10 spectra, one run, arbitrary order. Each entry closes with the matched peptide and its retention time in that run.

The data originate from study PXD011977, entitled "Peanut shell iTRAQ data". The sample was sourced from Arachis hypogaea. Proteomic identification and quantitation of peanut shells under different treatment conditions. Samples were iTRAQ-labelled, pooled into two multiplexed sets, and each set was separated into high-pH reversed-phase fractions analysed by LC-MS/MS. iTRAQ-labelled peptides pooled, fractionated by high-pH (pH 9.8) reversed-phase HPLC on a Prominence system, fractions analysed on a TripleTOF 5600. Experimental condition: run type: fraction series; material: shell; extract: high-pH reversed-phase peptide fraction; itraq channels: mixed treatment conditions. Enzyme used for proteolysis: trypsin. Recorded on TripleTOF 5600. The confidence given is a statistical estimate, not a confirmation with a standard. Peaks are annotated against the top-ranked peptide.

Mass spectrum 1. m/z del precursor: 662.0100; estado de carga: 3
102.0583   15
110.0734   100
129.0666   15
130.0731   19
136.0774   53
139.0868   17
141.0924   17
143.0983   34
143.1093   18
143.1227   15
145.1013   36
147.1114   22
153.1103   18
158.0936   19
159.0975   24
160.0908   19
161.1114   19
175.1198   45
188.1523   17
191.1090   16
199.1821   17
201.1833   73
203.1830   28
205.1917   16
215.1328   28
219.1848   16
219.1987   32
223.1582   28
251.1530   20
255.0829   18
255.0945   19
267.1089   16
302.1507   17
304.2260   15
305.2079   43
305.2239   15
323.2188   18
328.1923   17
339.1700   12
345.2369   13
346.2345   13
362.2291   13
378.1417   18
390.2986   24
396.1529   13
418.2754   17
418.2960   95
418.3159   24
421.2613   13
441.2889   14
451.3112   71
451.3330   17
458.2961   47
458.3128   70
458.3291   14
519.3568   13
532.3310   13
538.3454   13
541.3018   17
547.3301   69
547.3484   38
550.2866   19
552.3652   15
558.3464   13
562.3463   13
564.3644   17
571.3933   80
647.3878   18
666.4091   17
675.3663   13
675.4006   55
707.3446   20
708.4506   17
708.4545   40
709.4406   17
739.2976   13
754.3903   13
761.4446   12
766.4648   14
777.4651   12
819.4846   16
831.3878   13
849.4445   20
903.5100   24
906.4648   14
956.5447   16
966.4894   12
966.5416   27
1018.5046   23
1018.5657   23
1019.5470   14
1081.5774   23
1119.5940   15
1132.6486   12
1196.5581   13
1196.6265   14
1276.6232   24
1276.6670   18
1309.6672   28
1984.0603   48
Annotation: y1 +R at 175.1198, y4 +LGI at 458.3128, y5 +I at 571.3933, y6 +H at 708.4506, y8 +EE at 966.5416, y9 +D at 1081.5774, y11 +LD at 1309.6672, b1 +[iTRAQ8plex]-L at 418.2960, b2 +E at 547.3484, b3 +Q at 675.4006, b5 +LD at 903.5100, b8 +DEE at 1276.6232, b9^2 +H at 707.3446, y1-NH3 at 158.0936, y3-NH3 at 328.1923, y4-NH3 at 441.2889, y7-H2O at 819.4846, a1 at 390.2986, precursor at 1984.0603, internal EEH-H2O at 378.1417, internal EEH at 396.1529, imm. H at 110.0734
Hits:
#1 [iTRAQ8plex]-LEQLDDEEHILGIR (secure, 99%)
RT: 42.4 min

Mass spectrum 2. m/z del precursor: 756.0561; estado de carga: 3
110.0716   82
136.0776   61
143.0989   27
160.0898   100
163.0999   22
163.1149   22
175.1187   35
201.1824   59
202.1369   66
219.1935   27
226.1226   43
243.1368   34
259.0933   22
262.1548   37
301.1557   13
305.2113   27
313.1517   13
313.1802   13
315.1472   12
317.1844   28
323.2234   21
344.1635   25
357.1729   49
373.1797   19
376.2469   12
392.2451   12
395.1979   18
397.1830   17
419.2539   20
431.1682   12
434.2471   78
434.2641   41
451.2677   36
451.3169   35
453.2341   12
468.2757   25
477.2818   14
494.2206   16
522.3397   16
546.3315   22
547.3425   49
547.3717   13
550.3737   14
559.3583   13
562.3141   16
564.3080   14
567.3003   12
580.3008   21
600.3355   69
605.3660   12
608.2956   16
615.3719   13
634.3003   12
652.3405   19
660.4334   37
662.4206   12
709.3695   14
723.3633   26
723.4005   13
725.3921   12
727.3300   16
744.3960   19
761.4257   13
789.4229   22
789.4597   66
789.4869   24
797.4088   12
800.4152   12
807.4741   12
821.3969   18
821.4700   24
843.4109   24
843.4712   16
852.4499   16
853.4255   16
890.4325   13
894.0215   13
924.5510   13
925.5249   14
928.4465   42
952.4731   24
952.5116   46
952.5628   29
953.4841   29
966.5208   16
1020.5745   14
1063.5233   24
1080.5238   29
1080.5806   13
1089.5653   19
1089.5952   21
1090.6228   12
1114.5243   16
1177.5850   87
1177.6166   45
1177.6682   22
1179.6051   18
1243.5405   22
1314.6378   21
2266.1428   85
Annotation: y1 +R at 175.1187, y3 +YL at 451.2677, y4 +E at 580.3008, y7 +MLQ at 952.4731, y8 +Q at 1080.5238, y9 +P at 1177.6166, y10 +H at 1314.6378, b1 +[iTRAQ8plex]-E at 434.2471, b2 +I at 547.3425, b3 +L at 660.4334, b4 +E at 789.4597, b5 +Y at 952.5116, b6 +H at 1089.5952, b9^2 +PQM at 723.3633, y8-NH3 at 1063.5233, imm. H at 110.0716, imm. Y at 136.0776, cleaved tag at 305.2113, y7 isotope at 953.4841
Hits:
#1 [iTRAQ8plex]-EILEYHPQMLQEYLR (secure, 99%)
RT: 42.8 min

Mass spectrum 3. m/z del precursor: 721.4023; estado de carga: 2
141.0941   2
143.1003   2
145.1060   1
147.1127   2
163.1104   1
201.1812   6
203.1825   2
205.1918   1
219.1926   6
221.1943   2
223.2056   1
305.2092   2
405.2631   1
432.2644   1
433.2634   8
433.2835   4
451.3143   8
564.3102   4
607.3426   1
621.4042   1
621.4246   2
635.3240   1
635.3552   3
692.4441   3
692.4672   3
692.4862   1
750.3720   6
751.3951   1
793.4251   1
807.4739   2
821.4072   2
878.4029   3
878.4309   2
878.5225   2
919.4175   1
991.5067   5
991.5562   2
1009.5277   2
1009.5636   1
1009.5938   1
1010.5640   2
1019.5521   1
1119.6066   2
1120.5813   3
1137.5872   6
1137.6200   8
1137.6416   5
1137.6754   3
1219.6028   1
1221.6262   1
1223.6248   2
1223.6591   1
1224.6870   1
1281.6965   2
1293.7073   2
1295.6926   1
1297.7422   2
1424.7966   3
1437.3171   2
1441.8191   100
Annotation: y1 +K[iTRAQ8plex] at 451.3143, y3 +GI at 621.4246, y4 +A at 692.4672, y5 +D at 807.4739, y6 +A at 878.5225, y7 +M at 1009.5636, b1 +[iTRAQ8plex]-Q at 433.2634, b2 +M at 564.3102, b3 +A at 635.3552, b4 +D at 750.3720, b5 +A at 821.4072, b6 +G at 878.4309, b7 +I at 991.5067, y7-H2O at 991.5562, a3 at 607.3426, precursor at 1441.8191, cleaved tag at 305.2092
Hits:
#1 [iTRAQ8plex]-QMADAGIK[iTRAQ8plex] (secure, 99%)
RT: 8.6 min

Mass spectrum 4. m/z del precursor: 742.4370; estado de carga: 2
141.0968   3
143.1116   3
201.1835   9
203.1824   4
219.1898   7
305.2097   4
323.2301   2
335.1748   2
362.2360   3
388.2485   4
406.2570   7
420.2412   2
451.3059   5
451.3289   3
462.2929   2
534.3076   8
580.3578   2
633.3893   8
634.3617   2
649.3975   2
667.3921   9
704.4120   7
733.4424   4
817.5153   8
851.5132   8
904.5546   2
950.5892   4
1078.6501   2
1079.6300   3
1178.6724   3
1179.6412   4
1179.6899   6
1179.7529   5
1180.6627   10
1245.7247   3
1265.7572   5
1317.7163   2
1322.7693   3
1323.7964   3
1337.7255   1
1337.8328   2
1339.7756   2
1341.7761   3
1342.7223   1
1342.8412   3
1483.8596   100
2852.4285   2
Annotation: y2 +EK[iTRAQ8plex] at 580.3578, y3 +S at 667.3921, y5 +AI at 851.5132, y6 +V at 950.5892, y8 +GA at 1078.6501, b1 +[iTRAQ8plex]-T at 406.2570, b4 +GAV at 633.3893, b5 +A at 704.4120, b6 +I at 817.5153, b7 +S at 904.5546, precursor-H2O^2 at 733.4424
Hits:
#1 [iTRAQ8plex]-TGAVAISEK[iTRAQ8plex] (secure, 99%)
RT: 9.2 min

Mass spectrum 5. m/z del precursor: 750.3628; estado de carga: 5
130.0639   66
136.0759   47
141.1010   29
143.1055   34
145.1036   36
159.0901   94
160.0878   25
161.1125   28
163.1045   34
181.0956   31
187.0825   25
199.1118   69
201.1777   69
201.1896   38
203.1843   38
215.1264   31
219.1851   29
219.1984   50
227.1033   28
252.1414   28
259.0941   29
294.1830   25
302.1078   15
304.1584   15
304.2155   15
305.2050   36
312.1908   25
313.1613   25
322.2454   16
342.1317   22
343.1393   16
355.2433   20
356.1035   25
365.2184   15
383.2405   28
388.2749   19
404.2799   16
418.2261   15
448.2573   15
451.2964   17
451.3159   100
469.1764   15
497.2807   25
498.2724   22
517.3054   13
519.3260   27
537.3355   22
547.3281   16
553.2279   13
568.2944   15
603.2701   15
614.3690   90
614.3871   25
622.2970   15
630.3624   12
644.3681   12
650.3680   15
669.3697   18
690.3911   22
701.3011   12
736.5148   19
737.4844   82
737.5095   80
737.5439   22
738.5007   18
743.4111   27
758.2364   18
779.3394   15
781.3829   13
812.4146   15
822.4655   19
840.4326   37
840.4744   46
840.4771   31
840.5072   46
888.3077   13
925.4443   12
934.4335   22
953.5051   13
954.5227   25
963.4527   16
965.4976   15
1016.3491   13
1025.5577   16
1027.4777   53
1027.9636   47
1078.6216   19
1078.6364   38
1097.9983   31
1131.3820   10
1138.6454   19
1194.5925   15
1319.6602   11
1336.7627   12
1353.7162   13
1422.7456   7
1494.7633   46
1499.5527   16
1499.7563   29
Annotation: y1 +K[iTRAQ8plex] at 451.3159, y2 +Y at 614.3871, y3 +E at 743.4111, y4 +P at 840.4771, y5 +N at 954.5227, y6 +A at 1025.5577, y7 +I at 1138.6454, y9 +PT at 1336.7627, b1 +[iTRAQ8plex]-K[iTRAQ8plex] at 737.5095, b4 +PED at 1078.6364, b7 +WDD at 1494.7633, b8^2 +E at 812.4146, b10^2 +ED at 934.4335, b12^2 +GE at 1027.4777, y4-H2O at 822.4655, b10-H2O^2 at 925.4443, internal PTI-H2O at 294.1830, internal PTI at 312.1908, internal PED at 342.1317, imm. Y at 136.0759, imm. W at 159.0901
Hits:
#1 [iTRAQ8plex]-K[iTRAQ8plex]PEDWDDEEDGEWTAPTIANPEYK[iTRAQ8plex] (secure, 99%)
RT: 31.6 min

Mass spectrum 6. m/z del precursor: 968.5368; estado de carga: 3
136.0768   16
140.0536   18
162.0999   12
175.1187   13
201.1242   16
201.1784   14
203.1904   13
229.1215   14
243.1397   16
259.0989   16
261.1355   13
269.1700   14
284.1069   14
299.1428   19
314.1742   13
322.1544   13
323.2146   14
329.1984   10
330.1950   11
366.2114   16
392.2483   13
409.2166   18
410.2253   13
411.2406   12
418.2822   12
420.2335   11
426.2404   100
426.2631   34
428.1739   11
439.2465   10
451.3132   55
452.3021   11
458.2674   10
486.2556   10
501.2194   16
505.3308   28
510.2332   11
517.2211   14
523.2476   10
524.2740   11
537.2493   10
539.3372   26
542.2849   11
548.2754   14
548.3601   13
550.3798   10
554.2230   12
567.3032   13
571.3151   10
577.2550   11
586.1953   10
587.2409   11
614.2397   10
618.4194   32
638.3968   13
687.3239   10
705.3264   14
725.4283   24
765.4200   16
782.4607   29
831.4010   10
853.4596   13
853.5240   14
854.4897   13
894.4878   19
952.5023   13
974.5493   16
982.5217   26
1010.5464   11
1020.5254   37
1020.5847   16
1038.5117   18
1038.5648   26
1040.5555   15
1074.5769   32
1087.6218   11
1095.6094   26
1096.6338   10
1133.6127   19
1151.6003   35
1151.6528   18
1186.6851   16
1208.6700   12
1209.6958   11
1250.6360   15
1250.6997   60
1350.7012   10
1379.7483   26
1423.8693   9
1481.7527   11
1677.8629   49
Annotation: y1 +R at 175.1187, y3 +PG at 329.1984, y4 +P at 426.2404, y5 +L at 539.3372, y6 +V at 638.3968, y7 +S at 725.4283, y8 +G at 782.4607, y10 +EA at 982.5217, y11 +L at 1095.6094, b1 +[iTRAQ8plex]-S at 392.2483, b2 +I at 505.3308, b3 +L at 618.4194, b5 +M[Oxidation]E at 894.4878, b7 +GS at 1038.5648, b9 +LV at 1250.6997, b10 +E at 1379.7483, y4-NH3 at 409.2166, y8-NH3 at 765.4200, b7-CH4SO at 974.5493, b7-H2O at 1020.5254, b8-H2O at 1133.6127, b13-H2O at 1677.8629, a7 at 1010.5464, internal LEA at 314.1742
Hits:
#1 [iTRAQ8plex]-SILM[Oxidation]EGSLVETQSILEAGSVLPPGR (secure, 99%)
RT: 53.3 min

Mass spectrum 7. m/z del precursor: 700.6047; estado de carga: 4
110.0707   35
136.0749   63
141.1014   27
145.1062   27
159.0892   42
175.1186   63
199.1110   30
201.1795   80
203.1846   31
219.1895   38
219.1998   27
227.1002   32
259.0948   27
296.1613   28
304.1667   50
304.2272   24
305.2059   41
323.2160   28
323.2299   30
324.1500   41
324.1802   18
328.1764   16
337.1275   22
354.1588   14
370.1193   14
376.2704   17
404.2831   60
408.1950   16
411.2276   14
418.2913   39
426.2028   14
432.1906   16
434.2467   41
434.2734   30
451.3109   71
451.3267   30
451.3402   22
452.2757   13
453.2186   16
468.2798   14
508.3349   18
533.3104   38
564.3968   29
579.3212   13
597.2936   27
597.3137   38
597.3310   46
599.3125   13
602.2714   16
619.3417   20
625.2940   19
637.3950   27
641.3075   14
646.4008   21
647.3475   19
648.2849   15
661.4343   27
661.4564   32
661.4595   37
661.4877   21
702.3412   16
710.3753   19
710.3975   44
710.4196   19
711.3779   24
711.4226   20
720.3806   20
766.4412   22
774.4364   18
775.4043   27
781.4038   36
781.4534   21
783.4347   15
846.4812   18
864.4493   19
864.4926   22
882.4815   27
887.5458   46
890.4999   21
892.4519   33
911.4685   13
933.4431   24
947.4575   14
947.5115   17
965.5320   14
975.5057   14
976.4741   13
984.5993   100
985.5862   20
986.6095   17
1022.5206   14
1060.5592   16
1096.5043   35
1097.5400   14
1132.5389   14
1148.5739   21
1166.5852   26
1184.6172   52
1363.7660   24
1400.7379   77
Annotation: y1 +K[iTRAQ8plex] at 451.3109, y2 +L at 564.3968, y3 +P at 661.4564, y5 +PE at 887.5458, y6 +P at 984.5993, b1 +[iTRAQ8plex]-E at 434.2467, b2 +Y at 597.3137, b3 +L at 710.3975, b5 +AT at 882.4815, b9 at 1184.6172, b6-H2O at 965.5320, b7-H2O at 1022.5206, b9-H2O at 1166.5852, imm. Y at 136.0749
Hits:
#1 [iTRAQ8plex]-EYLATTGSGIMEEEPPEPLK[iTRAQ8plex] (secure, 99%)
RT: 35.1 min

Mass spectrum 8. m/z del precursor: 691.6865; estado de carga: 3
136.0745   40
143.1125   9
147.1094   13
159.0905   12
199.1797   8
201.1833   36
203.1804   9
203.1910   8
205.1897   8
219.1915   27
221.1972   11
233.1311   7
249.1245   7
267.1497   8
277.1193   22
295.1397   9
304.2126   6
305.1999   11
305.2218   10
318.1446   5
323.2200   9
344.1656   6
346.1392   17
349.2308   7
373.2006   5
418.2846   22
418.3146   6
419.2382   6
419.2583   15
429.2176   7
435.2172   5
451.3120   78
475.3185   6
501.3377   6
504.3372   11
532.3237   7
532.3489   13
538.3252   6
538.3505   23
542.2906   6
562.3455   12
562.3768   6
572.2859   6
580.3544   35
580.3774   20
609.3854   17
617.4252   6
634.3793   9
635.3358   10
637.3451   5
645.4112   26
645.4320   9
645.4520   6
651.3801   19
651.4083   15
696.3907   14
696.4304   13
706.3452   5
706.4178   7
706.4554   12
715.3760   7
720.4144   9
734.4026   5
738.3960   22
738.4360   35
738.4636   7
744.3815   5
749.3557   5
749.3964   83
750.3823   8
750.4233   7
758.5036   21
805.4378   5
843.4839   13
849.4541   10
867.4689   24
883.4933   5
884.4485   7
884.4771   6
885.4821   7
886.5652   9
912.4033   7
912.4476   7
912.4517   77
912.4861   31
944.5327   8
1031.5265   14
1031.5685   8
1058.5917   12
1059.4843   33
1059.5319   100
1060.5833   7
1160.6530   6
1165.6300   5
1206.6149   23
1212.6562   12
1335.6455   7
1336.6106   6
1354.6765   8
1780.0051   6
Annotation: y1 +K[iTRAQ8plex] at 451.3120, y2 +E at 580.3544, y3 +A at 651.4083, y4 +S at 738.4360, y5 +E at 867.4689, b3 +[iTRAQ8plex]-LTD at 634.3793, b4 +D at 749.3964, b5 +Y at 912.4517, b6 +F at 1059.5319, b7 +F at 1206.6149, b8 +E at 1335.6455, y2-H2O at 562.3455, y4-H2O at 720.4144, y5-H2O at 849.4541, b2-H2O at 501.3377, imm. Y at 136.0745
Hits:
#1 [iTRAQ8plex]-LTDDYFFESAEK[iTRAQ8plex] (secure, 99%)
RT: 37.5 min

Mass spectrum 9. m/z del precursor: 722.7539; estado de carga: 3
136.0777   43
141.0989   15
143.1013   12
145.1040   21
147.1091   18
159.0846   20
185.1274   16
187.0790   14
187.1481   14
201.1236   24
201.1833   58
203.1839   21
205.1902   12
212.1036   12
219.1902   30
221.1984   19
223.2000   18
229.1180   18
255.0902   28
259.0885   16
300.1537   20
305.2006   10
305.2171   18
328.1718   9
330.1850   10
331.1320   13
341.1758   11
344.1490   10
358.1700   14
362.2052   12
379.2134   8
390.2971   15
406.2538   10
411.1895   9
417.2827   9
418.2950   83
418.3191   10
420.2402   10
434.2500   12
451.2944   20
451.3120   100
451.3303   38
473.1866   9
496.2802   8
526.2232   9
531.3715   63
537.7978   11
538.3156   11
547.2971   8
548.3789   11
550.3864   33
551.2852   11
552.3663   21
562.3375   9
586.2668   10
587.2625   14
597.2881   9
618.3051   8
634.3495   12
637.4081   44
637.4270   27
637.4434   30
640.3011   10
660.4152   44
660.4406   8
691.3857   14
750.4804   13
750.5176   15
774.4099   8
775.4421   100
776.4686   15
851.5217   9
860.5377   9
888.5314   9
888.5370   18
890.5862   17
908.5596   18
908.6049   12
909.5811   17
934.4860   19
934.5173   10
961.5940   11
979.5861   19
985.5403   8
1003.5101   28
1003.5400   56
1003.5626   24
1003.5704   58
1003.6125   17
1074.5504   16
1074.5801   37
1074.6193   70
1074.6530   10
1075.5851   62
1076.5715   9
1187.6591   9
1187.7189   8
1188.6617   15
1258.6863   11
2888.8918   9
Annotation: y1 +K[iTRAQ8plex] at 451.3120, y2 +V at 550.3864, y3 +S at 637.4270, y4 +I at 750.5176, y6 +GT at 908.5596, y7 +A at 979.5861, b1 +[iTRAQ8plex]-L at 418.2950, b2 +L at 531.3715, b3 +E at 660.4152, b4 +D at 775.4421, b5 +L at 888.5370, b6 +D at 1003.5626, b7 +A at 1074.5801, b8 +L at 1187.6591, b9 +A at 1258.6863, y7-H2O at 961.5940, y8-H2O at 1074.6530, b6-H2O at 985.5403, a1 at 390.2971, internal LDA at 300.1537, internal EDLD at 473.1866
Hits:
#1 [iTRAQ8plex]-LLEDLDALAGTISVK[iTRAQ8plex] (secure, 99%)
RT: 59.6 min

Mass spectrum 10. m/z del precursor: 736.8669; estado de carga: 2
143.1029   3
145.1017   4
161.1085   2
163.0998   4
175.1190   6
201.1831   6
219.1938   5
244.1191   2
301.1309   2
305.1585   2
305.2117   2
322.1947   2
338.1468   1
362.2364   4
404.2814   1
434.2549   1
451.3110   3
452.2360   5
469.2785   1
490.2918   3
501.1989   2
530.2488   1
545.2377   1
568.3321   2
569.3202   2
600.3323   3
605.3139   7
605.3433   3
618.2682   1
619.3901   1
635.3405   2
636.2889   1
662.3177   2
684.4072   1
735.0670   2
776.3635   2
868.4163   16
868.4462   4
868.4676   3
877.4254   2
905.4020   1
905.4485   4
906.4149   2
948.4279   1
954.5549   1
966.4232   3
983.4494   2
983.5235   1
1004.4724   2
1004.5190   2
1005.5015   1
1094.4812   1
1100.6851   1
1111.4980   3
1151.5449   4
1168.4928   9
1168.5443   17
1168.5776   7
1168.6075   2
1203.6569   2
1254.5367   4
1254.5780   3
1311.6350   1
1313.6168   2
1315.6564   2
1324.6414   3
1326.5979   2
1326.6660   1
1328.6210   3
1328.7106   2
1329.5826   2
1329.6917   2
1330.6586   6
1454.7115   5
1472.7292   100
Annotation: y1 +R at 175.1190, y4 +VFF at 568.3321, y7 +GNE at 868.4163, y8 +D at 983.4494, y9 +Q at 1111.4980, b1 +[iTRAQ8plex]-G at 362.2364, b2 +Q at 490.2918, b3 +D at 605.3139, b5 +GN at 776.3635, b6 +E at 905.4020, b7 +V at 1004.4724, b8 +F at 1151.5449, y2-NH3 at 305.1585, y3-NH3 at 452.2360, y8-NH3 at 966.4232, y9-NH3 at 1094.4812, a6 at 877.4254, precursor at 1472.7292, cleaved tag at 305.2117
Hits:
#1 [iTRAQ8plex]-GQDGNEVFFR (secure, 99%)
RT: 18.7 min